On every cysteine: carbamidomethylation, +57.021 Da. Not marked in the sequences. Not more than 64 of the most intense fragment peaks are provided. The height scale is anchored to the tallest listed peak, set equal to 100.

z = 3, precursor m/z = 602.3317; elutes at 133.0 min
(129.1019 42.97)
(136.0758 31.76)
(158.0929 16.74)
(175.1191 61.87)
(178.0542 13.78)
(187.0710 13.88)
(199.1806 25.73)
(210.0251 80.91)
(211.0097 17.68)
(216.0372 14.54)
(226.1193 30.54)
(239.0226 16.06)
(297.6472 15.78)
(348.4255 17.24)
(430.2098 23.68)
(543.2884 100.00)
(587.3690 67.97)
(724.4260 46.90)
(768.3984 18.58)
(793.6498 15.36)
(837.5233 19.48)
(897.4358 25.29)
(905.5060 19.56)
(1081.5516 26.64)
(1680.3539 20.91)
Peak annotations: 175.1191 (y1 +R); 587.3690 (y4 +WLL); 724.4260 (y5 +H); 837.5233 (y6 +L); 430.2098 (b4); 543.2884 (b5 +I); 768.3984 (b7 +PQ); 897.4358 (b8 +E); 1081.5516 (b10 +AL); 158.0929 (y1-NH3); 187.0710 (DA internal); 226.1193 (PQ internal)
Proposed sequence: SRDAIPQEALHWLLR
Estimated probability: 99%
Error: -0.6 ppm | Cleavages seen: 8 of 14 | Source protein: Uncharacterized protein (LtaPh_2409100, A0A640KI98) | Residues: 150-164 | Precursor neutral mass: 1803.973 Da | Stretches of unproven order: S1-A4, P6-Q7, W12-L14

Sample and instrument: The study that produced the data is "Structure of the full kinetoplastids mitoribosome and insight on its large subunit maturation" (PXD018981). Species in the dataset: Leishmania tarentolae and Trypanosoma cruzi cruzi. Protein cleavage by trypsin. The experiment used Q Exactive as its mass spectrometer.